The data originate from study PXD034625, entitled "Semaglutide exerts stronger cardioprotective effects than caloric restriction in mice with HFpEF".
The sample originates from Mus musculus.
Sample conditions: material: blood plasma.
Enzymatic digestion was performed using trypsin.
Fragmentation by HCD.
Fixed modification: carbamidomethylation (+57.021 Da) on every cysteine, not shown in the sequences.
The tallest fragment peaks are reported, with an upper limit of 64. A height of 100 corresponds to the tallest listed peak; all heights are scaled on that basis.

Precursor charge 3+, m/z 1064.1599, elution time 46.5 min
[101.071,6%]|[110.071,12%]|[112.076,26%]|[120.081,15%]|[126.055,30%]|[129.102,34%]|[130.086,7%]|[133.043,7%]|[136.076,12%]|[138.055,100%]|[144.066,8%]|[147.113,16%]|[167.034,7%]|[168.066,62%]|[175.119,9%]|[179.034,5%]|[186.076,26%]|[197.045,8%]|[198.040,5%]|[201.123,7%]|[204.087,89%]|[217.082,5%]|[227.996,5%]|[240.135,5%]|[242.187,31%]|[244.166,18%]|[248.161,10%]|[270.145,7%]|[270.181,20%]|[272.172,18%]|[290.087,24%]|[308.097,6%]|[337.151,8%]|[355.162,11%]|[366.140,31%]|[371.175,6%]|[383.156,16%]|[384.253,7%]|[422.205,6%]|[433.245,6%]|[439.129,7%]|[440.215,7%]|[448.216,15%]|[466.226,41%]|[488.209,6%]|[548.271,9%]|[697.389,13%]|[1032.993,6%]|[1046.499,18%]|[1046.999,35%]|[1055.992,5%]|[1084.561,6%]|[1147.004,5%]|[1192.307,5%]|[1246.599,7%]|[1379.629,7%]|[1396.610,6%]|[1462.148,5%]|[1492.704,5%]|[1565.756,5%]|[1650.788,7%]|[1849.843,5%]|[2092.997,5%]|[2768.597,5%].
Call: K[Formyl]LYDYCDIPLCASASSFECGKPQVEPK (0.40); else another sequence or form (0.60)
Measured neutral mass: 3189.458 Da
Peak labels:
[101.071,6%] (Q immonium)|[110.071,12%] (n/a)|[112.076,26%] (n/a)|[120.081,15%] (F immonium)|[126.055,30%] (n/a)|[129.102,34%] (a1)|[130.086,7%] (y1-17)|[133.043,7%] (C(cam) immonium)|[136.076,12%] (Y immonium)|[138.055,100%] (n/a)|[144.066,8%] (n/a)|[147.113,16%] (y1)|[167.034,7%] (n/a)|[168.066,62%] (n/a)|[175.119,9%] (n/a)|[179.034,5%] (n/a)|[186.076,26%] (n/a)|[197.045,8%] (n/a)|[198.040,5%] (n/a)|[201.123,7%] (n/a)|[204.087,89%] (n/a)|[217.082,5%] (n/a)|[227.996,5%] (n/a)|[240.135,5%] (n/a)|[242.187,31%] (a2)|[244.166,18%] (y2)|[248.161,10%] (n/a)|[270.145,7%] (n/a)|[270.181,20%] (b2)|[272.172,18%] (n/a)|[290.087,24%] (n/a)|[308.097,6%] (n/a)|[337.151,8%] (n/a)|[355.162,11%] (n/a)|[366.140,31%] (n/a)|[371.175,6%] (PLC internal)|[383.156,16%] (n/a)|[384.253,7%] (n/a)|[422.205,6%] (n/a)|[433.245,6%] (b3)|[439.129,7%] (DYC internal)|[440.215,7%] (n/a)|[448.216,15%] (n/a)|[466.226,41%] (n/a)|[488.209,6%] (n/a)|[548.271,9%] (b4)|[697.389,13%] (y6)|[1032.993,6%] (n/a)|[1046.499,18%] (y19^2+)|[1046.999,35%] (y19^2+ M+1)|[1055.992,5%] (n/a)|[1084.561,6%] (n/a)|[1147.004,5%] (n/a)|[1192.307,5%] (n/a)|[1246.599,7%] (n/a)|[1379.629,7%] (n/a)|[1396.610,6%] (n/a)|[1462.148,5%] (n/a)|[1492.704,5%] (y13)|[1565.756,5%] (n/a)|[1650.788,7%] (y15)|[1849.843,5%] (n/a)|[2092.997,5%] (n/a)|[2768.597,5%] (n/a).